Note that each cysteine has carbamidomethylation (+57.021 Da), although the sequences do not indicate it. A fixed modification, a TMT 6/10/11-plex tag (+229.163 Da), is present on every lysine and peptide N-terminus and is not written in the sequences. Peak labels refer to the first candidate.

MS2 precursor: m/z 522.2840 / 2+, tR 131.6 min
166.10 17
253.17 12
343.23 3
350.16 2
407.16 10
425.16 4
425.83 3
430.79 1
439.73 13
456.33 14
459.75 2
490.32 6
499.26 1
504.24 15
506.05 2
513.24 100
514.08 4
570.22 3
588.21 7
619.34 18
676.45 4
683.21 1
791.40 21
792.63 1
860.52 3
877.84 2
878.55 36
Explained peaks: y1 at 166.10, y2 at 253.17, y4 at 425.16, y5 at 588.21, b1 at 343.23, b2 at 456.33, b3 at 619.34, b4 at 676.45, b5 at 791.40, b6 at 878.55, y3-H2O at 350.16, y4-H2O at 407.16, y5-H2O at 570.22, b6-H2O at 860.52, precursor-H2O(2+) at 513.24
Shortlist:
1. ILYGDSF	near certain, 99%
Elemental formula: C47[13C]4H75N8[15N]O14
Mass error: -0.3 ppm
Explained intensity: 83%
Bonds covered: 6 of 6
Taxon: Paratrimastix pyriformis
Termini: one end was not made by the enzyme
Order not shown by the fragments: none

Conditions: The sample was sourced from Paratrimastix pyriformis. The sample: material: cells; tmt channels: differential centrifugation subcellular fractions (LOPIT). The protease used was trypsin. Instrument: Orbitrap Fusion (fragmentation by CID). The fragment scans are low resolution (about ±0.5 m/z).